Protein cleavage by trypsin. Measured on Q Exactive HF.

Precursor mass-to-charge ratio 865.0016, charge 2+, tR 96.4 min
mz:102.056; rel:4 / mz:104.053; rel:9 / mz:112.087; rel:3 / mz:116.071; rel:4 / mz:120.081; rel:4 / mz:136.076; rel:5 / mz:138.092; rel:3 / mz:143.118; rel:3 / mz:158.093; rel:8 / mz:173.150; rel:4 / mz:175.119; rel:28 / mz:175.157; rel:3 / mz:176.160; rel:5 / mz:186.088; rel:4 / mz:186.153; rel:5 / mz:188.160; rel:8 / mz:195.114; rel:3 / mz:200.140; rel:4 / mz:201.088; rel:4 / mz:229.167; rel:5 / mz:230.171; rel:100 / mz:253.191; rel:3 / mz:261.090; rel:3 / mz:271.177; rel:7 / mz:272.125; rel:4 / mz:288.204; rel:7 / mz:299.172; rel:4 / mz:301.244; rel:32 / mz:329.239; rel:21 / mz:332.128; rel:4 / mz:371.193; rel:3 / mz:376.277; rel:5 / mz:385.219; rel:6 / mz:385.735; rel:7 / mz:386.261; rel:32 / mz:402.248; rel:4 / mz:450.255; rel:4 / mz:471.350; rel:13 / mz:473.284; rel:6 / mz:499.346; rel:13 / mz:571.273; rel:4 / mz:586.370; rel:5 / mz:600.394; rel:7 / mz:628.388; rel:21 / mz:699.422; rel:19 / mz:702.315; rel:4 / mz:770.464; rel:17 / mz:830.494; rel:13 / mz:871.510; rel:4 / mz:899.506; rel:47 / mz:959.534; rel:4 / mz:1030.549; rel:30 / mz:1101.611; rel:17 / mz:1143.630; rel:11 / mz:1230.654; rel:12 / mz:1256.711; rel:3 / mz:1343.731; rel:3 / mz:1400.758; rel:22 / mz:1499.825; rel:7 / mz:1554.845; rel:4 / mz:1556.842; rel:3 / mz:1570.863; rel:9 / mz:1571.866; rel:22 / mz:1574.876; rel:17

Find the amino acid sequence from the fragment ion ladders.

At charge 2+, a precursor m/z of 865.0016 gives a neutral mass of 1727.989 Da.

The y-ion series, read from the C-terminus, with a start of 19.018 (water plus a proton):
y1 175.119: +156.101 = R
y2 288.204: +113.085 = L/I
y3 402.248: +114.044 = N
y4 473.284: +71.036 = A
y5 586.370: +113.086 = L/I
y7 830.494: +244.124 = a gap (could be F + P, or L/I + M, in either order)
y8 959.534: +129.040 = E
y10 1101.611: +142.077 = maybe A + A
y11 1230.654: +129.043 = E
y12 1343.731: +113.077 = L/I
y13 1400.758: +57.027 = G
Intact peptide (MH+) less the final y ion: 328.24 = V with the terminal +229.16

Series: b; read from: N-terminus; start: a proton (1.007):
b1 329.239: +328.232 = V with the terminal +229.16
b2 386.261: +57.022 = G
b3 499.346: +113.085 = L/I
b4 628.388: +129.042 = E
b5 699.422: +71.034 = A
b6 770.464: +71.042 = A
b7 899.506: +129.042 = E
b8 1030.549: +131.043 = M
b9 1143.630: +113.081 = L/I
b10 1256.711: +113.081 = L/I

Match: [TMT6plex]-VGIEAAEMLLANLR, calculated mass 1727.981 Da. The masses do not tell L from I, so that choice is not read from the ladders.

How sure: very high, 99%
Peak labels: {"intact tag": 230.171, "b7": 899.506, "b2": 386.261, "a1": 301.244, "b8": 1030.549, "y1": 175.119, "y13": 1400.758, "b1": 329.239, "b4": 628.388, "b5": 699.422, "y10": 1101.611, "b6": 770.464, "y7": 830.494, "b3": 499.346, "a3": 471.350, "y11": 1230.654, "b9": 1143.630, "Imm-M": 104.053, "y1-NH3": 158.093, "y2-NH3": 271.177, "a4": 600.394, "y2": 288.204, "y3-NH3": 385.219, "y4": 473.284, "y5": 586.370, "int(EA)": 201.088, "Imm-E": 102.056, "y3": 402.248, "int(AEM)": 332.128, "int(AN)": 186.088, "int(LAN)": 299.172, "int(EAA)": 272.125, "a7": 871.510, "y8": 959.534, "Imm-R-NH3": 112.087, "y12": 1343.731, "b10": 1256.711, "int(EM)": 261.090, "int(GIEA)": 371.193}